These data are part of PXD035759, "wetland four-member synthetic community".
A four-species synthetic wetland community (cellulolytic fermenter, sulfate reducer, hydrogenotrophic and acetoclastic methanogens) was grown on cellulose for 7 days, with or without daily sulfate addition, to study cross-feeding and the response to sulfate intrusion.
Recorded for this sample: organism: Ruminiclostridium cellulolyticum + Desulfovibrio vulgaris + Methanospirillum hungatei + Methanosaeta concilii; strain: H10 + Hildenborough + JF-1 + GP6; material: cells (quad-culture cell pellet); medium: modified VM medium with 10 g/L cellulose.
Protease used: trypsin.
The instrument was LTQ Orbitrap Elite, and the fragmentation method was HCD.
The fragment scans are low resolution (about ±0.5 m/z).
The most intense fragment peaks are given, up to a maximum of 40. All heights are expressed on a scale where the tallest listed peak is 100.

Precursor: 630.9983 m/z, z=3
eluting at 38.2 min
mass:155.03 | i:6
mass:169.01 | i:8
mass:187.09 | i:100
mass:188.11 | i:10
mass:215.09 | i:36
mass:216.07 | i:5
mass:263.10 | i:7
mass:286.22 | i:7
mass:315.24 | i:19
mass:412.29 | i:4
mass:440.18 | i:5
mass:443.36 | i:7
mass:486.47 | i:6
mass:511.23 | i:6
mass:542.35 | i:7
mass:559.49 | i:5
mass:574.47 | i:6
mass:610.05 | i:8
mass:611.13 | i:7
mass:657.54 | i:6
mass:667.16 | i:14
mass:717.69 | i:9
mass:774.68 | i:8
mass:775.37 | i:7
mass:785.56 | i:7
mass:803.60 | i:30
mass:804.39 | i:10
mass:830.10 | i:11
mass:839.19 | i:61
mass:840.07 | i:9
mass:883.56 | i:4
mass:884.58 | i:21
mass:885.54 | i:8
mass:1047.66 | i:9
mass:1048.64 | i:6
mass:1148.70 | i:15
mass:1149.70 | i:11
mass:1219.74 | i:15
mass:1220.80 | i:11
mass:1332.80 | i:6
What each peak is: 187.09 a2 | 839.19 y16^2 | 215.09 b2 | 803.60 y15^2 | 884.58 y8 | 315.24 y3 | 1148.70 y10 | 1219.74 y11 | 667.16 y12^2 | 830.10 y16-H2O^2 | 1149.70 y10+i | 1220.80 y11+i | 1047.66 y9 | 717.69 y13^2 | 885.54 y8+i | 774.68 y14^2 | 286.22 b3 | 443.36 y4 | 785.56 y7 | 1332.80 y12 | 657.54 y6 | 1048.64 y9+i | 440.18 b5-H2O
Match: DVAGN[+0.9840]TLATYVQDVKPAK, strong
Modifications: deamidation on N5; Formula: C83H135N21O29; Calculated monoisotopic mass: 1889.9735 Da; Precursor error: -0.2 ppm; Intensity explained: 79%; Bonds covered: 13 of 17; From protein: SLH domain-containing protein (Ccel_3398, B8I1Q1); Location: 749-766; Species: Ruminiclostridium cellulolyticum; Residues the ladder does not order: D1-V2, D13-V14, P16-K18